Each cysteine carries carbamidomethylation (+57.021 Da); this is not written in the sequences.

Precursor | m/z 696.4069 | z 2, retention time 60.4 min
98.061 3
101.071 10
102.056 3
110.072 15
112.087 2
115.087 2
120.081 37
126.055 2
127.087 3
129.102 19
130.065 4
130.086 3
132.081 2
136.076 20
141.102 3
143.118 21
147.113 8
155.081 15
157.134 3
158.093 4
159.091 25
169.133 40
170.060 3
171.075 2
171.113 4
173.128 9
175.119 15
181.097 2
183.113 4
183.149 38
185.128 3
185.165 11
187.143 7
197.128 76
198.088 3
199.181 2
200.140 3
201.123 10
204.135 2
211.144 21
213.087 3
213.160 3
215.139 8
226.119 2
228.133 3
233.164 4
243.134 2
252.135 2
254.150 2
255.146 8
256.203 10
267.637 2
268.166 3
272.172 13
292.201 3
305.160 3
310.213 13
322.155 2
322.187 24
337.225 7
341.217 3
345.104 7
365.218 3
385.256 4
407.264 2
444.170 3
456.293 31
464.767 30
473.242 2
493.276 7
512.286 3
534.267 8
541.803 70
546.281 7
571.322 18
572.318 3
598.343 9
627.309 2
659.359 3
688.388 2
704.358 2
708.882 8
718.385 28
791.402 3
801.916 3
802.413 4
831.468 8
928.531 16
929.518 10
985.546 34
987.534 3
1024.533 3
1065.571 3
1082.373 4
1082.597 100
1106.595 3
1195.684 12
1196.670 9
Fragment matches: {"175.119": "y1+ +R", "272.172": "y2+ +P", "385.256": "y3+ +L", "456.293": "y4+ +A", "571.322": "y5+ +D", "718.385": "y6+ +F", "831.468": "y7+ +L", "928.531": "y8+ +P", "464.767": "y8++", "985.546": "y9+ +G", "493.276": "y9++", "1082.597": "y10+ +P", "541.803": "y10++", "1195.684": "y11+ +L", "598.343": "y11++", "197.128": "b2+ +VP", "310.213": "b3+ +L", "407.264": "b4+ +P", "158.093": "y1-NH3+", "255.146": "y2-NH3+", "1065.571": "y10-NH3+", "292.201": "b3-H2O+", "169.133": "a2+", "127.087": "int. PG-CO", "155.081": "int. PG", "157.134": "int. AL-CO", "183.149": "int. PL-CO", "185.128": "int. AL", "211.144": "int. PL", "252.135": "int. PGP", "268.166": "int. LPG", "365.218": "int. PLPG", "473.242": "int. PLFD", "512.286": "int. PGPLF", "627.309": "int. PGPLFD", "112.087": "R-NH3 immonium", "120.081": "F immonium"}
ID: VPLPGPLFDALPR (high)
Molecular formula: C67H106N16O16
Precursor error: +1.4 ppm
Explained intensity: 65%
Bond coverage: 11 of 12
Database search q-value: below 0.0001
Protein match: Inositol polyphosphate-4-phosphatase type I A (INPP4A, Q96PE3)
Protein positions: 772-784
Residues whose order the peaks leave open: V1-P2

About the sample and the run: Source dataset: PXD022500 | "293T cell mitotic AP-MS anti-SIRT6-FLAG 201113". Species of origin: Homo sapiens. The sample: strain: HEK293T; material: cells; treatment: paclitaxel (mitotic arrest); time: mitosis; medium: DMEM with 10% fetal bovine serum; extract: anti-FLAG immunoprecipitation, in-gel digest. Proteins were subjected to digestion with trypsin. These are HCD spectra acquired on Q Exactive HF.